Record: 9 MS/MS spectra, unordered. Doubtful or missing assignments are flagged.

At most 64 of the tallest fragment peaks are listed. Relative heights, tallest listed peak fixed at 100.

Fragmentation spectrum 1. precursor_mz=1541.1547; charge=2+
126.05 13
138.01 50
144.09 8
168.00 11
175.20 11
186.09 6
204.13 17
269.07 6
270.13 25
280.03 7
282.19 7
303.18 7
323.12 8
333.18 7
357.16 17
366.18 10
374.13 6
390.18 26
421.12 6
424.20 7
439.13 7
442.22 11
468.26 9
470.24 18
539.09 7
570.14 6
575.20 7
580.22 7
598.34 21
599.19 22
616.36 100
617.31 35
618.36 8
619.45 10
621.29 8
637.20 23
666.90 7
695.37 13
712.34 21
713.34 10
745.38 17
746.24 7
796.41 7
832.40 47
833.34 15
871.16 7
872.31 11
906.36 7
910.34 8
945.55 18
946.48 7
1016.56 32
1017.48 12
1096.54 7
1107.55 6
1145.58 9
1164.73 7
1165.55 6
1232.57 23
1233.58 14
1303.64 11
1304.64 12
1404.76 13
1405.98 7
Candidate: unassigned

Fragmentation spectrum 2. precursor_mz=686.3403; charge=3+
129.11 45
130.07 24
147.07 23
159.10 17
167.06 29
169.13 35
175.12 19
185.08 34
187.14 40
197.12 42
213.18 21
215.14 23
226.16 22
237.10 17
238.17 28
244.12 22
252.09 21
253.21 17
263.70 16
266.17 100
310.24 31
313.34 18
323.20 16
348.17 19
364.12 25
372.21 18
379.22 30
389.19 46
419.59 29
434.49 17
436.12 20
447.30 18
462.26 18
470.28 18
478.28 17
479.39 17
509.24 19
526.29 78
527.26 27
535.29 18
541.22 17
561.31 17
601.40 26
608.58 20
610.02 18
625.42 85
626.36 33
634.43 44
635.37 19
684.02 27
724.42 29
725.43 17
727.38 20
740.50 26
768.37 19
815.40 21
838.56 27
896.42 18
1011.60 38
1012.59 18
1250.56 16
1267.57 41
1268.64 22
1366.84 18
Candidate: ITS(+79.97)PVLVGEENNVVHNQK
Conf.: 95%
Competing matches: IT(+79.97)SPVLVGEENNVVHNQK (5%)
PTMs: phosphorylation on S3; Formula: C85H142N25O32P; Precursor mass error: +0.0 ppm; Backbone bonds with an ion: 10 of 17; Stretches of unproven order: I1-T2, S3-V5, G8-E9, E10-N12, N16-Q17
Matched peaks (first sequence):
625.42  y5
526.29  y4
389.19  y3
129.11  y1-H2O
634.43  y11 2+
197.12  b2-H2O
1267.57  y11
187.14  a2
626.36  y5 isotope
724.42  y6
527.26  y4 isotope
684.02  y12 2+
838.56  y7 or y15 2+
740.50  y13 2+
601.40  b11-H2O 2+
364.12  b3-H2O
147.07  y1
215.14  b2
1268.64  y11 isotope
509.24  y4-NH3
313.34  y5 2+
372.21  y3-NH3
561.31  b11-H3PO4 2+
725.43  y6 isotope
541.22  y9 2+
1250.56  y11-NH3
263.70  y4 2+

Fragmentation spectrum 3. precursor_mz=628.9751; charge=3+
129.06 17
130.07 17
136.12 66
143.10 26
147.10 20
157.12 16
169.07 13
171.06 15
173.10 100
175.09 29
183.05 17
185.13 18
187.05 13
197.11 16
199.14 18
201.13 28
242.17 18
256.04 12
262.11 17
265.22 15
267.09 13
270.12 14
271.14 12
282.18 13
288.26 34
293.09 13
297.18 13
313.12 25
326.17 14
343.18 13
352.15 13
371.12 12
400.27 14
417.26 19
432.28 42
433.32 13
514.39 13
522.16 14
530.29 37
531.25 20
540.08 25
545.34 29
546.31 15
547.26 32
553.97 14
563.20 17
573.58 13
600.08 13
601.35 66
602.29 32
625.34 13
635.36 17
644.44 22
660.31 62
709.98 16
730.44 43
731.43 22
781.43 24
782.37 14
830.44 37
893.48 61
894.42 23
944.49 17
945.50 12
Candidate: AAVPS(+79.97)GASTGIYEALELR
Conf.: 40%
Competing matches: AAVPSGAS(+79.97)TGIYEALELR (30%); AAVPSGAST(+79.97)GIYEALELR (25%)
Matched peaks (first sequence):
601.35  y5
136.12  Imm-Y
893.48  y7
730.44  y6
530.29  y4
288.26  y2
602.29  y5 isotope
175.09  y1
143.10  b2
781.43  b10-H3PO4
894.42  y7 isotope
731.43  y6 isotope
417.26  y3
242.17  b3
563.20  b6
157.12  y1-H2O
400.27  y3-NH3
782.37  b10-H3PO4 isotope

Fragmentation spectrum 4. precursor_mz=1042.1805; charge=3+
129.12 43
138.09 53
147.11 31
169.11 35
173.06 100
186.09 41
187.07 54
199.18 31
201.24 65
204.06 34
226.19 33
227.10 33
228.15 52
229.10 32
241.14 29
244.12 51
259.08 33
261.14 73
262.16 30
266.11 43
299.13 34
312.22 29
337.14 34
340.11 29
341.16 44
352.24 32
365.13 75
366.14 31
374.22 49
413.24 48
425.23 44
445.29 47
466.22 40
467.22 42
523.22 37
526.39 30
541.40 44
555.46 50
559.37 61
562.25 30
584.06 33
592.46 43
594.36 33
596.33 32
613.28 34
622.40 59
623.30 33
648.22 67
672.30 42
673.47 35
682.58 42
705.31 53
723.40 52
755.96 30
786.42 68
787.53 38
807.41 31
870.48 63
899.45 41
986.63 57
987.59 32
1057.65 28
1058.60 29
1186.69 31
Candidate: no confident match

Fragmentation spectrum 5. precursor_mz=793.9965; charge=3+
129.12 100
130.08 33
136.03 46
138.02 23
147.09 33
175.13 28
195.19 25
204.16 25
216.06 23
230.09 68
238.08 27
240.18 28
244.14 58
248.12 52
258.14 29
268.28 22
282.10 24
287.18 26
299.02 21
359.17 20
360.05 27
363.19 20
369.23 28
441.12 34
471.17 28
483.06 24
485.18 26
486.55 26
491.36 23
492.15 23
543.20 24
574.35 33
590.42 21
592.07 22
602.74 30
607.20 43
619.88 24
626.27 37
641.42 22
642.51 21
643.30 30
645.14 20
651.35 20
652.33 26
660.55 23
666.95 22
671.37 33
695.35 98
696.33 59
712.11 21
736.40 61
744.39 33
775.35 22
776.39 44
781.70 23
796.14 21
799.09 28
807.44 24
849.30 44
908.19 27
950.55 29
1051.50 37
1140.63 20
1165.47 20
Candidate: unknown

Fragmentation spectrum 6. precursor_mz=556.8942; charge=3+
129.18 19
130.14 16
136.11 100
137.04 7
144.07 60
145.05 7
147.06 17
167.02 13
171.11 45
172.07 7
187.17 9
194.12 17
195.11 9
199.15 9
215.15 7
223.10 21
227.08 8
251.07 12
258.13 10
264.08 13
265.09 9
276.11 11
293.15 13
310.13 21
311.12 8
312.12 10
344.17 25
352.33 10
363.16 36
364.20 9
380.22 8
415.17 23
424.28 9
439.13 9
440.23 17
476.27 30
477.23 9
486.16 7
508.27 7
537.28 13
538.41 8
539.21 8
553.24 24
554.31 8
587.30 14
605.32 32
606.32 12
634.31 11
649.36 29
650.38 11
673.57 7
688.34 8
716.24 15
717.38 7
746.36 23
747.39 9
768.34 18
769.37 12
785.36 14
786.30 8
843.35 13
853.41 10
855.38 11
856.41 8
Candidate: T(+79.97)PEEGGYSYEISEK
Conf.: 80%
Competing matches: TPEEGGYS(+79.97)YEISEK (10%)
Matched peaks (first sequence):
136.11  Imm-Y
363.16  y3
605.32  y5
476.27  y4
553.24  b6-H3PO4
310.13  b3-H3PO4
768.34  y6
147.06  y1
716.24  b7-H3PO4
587.30  y5-H2O
537.28  b4
251.07  a2
606.32  y5 isotope
769.37  y6 isotope
276.11  y2
855.38  y7
258.13  y2-H2O
477.23  y4 isotope
439.13  b4-H3PO4
364.20  y3 isotope
554.31  b6-H3PO4 isotope
717.38  b7-H3PO4 isotope

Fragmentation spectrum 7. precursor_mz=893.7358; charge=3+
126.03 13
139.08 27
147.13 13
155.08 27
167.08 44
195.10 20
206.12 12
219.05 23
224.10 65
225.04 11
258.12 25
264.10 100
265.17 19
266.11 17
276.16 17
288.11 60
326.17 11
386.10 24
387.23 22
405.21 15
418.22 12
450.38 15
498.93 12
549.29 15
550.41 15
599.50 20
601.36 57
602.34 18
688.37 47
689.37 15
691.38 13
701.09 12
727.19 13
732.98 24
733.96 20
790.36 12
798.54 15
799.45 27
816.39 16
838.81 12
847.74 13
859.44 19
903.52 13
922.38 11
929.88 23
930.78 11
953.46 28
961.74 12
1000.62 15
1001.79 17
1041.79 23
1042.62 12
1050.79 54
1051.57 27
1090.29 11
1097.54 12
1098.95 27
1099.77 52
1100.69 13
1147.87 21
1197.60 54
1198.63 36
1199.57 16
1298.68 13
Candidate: M(+15.99)AS(+79.97)PPPSGPPSAAHTPFHQSPVEEK
Conf.: 99%
PTMs: oxidation on M1 and phosphorylation on S3; Formula: C114H172N31O40PS; Precursor mass error: +0.7 ppm; Backbone bonds with an ion: 15 of 24; Stretches of unproven order: M1-A2, P6-G8, P9-H14, P21-V22
Matched peaks:
288.11  b3-H3PO4
601.36  y5
1197.60  y10
1050.79  y20 2+
688.37  y6
1198.63  y10 isotope
953.46  y8
1098.95  y21 2+
258.12  y2-H2O
386.10  b3
929.88  y17 2+
219.05  b2
1147.87  y22 2+
599.50  y10 2+
602.34  y5 isotope
276.16  y2
816.39  y7
405.21  y3
689.37  y6 isotope
147.13  y1
691.38  b14 2+
1298.68  y11
790.36  b16 2+

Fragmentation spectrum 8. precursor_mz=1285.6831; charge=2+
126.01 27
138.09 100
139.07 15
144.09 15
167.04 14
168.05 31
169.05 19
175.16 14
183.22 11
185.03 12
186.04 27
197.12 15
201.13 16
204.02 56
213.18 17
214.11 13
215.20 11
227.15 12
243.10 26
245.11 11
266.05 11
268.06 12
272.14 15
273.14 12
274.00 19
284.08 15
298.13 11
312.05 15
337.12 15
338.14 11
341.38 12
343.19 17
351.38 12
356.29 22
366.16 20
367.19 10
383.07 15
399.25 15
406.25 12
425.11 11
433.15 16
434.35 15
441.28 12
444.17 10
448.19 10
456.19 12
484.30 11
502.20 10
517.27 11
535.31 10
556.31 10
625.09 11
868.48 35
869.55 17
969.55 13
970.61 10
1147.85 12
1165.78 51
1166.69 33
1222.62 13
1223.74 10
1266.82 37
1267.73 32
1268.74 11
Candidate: no confident match

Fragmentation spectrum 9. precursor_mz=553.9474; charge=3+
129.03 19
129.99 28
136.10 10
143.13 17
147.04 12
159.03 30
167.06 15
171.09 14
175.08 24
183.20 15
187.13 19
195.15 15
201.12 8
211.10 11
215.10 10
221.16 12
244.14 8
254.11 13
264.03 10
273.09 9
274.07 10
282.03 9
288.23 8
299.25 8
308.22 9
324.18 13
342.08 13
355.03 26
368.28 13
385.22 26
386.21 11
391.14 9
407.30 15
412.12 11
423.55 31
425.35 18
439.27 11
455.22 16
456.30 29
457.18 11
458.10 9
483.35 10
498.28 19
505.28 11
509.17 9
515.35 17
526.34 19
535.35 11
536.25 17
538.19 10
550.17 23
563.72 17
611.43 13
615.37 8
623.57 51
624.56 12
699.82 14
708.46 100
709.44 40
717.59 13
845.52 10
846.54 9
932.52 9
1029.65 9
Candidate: GASTFS(+79.97)PSHPLLPLR
Conf.: 90%
PTMs: phosphorylation on S6; Formula: C72H115N20O23P; Precursor mass error: +1.3 ppm; Backbone bonds with an ion: 10 of 14; Stretches of unproven order: G1-A2, S3-S6
Matched peaks:
708.46  y6
623.57  y11-H3PO4 2+
709.44  y6 isotope
423.55  y7 2+
385.22  y3
175.08  y1
129.03  b2
498.28  y4
515.35  y9 2+
611.43  y5
845.52  y7
932.52  y8
1029.65  y9
288.23  y2

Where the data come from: Organism(s): Mus musculus. The mass spectrometer was Orbitrap Fusion Lumos. Expect fragment mass errors of up to 0.5 m/z.